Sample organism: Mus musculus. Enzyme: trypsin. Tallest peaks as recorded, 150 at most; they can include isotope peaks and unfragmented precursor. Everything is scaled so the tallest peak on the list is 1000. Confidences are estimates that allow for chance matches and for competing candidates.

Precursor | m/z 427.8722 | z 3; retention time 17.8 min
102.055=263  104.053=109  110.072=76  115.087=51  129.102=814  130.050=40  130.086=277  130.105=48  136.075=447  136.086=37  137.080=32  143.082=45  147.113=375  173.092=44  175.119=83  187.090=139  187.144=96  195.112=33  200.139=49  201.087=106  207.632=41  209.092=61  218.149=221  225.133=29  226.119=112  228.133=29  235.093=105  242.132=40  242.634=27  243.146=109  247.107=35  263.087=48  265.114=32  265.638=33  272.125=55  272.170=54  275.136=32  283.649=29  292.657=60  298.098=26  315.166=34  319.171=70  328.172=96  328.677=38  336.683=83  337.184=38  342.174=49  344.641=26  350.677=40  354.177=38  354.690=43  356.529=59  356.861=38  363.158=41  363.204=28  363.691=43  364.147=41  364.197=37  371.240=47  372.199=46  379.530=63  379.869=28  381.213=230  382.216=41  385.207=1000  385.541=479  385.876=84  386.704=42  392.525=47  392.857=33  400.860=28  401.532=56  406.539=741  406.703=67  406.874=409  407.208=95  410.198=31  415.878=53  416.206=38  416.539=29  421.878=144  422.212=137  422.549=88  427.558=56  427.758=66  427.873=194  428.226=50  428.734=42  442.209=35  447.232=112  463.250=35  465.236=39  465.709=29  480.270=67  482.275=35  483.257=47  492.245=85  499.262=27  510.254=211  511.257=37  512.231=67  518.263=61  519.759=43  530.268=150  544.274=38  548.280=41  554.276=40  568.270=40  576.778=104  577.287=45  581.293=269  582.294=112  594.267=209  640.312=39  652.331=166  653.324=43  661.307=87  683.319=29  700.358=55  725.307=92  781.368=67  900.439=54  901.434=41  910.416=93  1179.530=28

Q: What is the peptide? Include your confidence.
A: ENKEEAAEYAK
Est. probability: 0.90
Could also be: none

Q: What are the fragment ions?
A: 102.055 a1, 129.102 y1-H2O, 130.086 y1-NH3, 130.105 y1-H2O isotope, 136.075 Y immonium, 137.080 Y immonium isotope, 147.113 y1, 200.139 y2-H2O, 218.149 y2, 272.125 int. EAA, 354.177 b3-H2O, 363.204 y3-H2O, 364.147 int. AEY, 381.213 y3, 382.216 y3 isotope, 427.873 precursor+++, 492.245 y4-H2O, 510.254 y4, 511.257 y4 isotope, 519.759 y9++, 568.270 y10-NH3++, 576.778 y10++, 581.293 y5, 582.294 y5 isotope, 652.331 y6, 781.368 y7, 910.416 y8
Likely interfering peptide: MMM[Oxidation]QSGR (2+), giving 175.119 y1, 263.087 b2, 319.171 y3, 447.232 y4, 594.267 y5, 725.307 y6